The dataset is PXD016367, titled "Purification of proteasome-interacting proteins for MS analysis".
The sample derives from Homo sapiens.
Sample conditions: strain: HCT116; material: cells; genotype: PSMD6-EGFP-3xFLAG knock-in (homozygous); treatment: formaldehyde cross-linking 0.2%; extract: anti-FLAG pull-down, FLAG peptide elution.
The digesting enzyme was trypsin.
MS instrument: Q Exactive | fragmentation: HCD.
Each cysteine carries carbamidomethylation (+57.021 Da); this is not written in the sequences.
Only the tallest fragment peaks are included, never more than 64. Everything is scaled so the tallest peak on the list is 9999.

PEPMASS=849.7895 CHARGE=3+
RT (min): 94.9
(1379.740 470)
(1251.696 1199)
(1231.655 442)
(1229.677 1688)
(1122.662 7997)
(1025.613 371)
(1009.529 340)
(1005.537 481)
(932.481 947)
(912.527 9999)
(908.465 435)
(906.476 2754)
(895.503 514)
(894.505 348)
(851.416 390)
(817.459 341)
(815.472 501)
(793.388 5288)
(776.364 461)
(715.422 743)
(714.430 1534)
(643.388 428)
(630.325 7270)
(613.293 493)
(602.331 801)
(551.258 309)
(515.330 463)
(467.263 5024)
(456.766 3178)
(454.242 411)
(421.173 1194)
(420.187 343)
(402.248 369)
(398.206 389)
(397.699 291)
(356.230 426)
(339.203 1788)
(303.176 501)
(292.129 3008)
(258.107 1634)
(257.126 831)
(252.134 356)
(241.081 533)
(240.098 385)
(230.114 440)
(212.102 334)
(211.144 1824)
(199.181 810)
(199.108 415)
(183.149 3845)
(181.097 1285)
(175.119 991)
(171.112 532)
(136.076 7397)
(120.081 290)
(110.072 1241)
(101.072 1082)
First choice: [+26.0157]-LAQQYYLVYQEPIPTAQLVQR 90%
PTMs: an acetaldehyde adduct on the N-terminus
Monoisotopic mass: 2546.3533 Da
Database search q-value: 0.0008
Source protein: Proteasome subunit alpha type-2 (PSMA2, P25787)
Matched peaks: imm Q = 101.072 | imm Y = 136.076 | int(PT-CO) = 171.112 | y1 = 175.119 | int(PT-H2O) = 181.097 | a2 = 183.149 | int(PT) = 199.108 | b2 = 211.144 | int(QE-CO) = 230.114 | int(QE-H2O) = 240.098 | int(QQ) = 257.126 | int(QE) = 258.107 | int(QY) = 292.129 | y2 = 303.176 | b3 = 339.203 | int(PTAQ) = 398.206 | y3 = 402.248 | int(QQY) = 420.187 | int(YQE) = 421.173 | y8++ = 456.766 | b4 = 467.263 | y4 = 515.330 | a5 = 602.331 | b5-NH3 = 613.293 | b5 = 630.325 | y5 = 643.388 | y6 = 714.430 | b6-NH3 = 776.364 | b6 = 793.388 | y7 = 815.472 | y8-NH3 = 895.503 | b7 = 906.476 | y8 = 912.527 | b8 = 1005.537 | y9 = 1025.613 | y10 = 1122.662 | y11 = 1251.696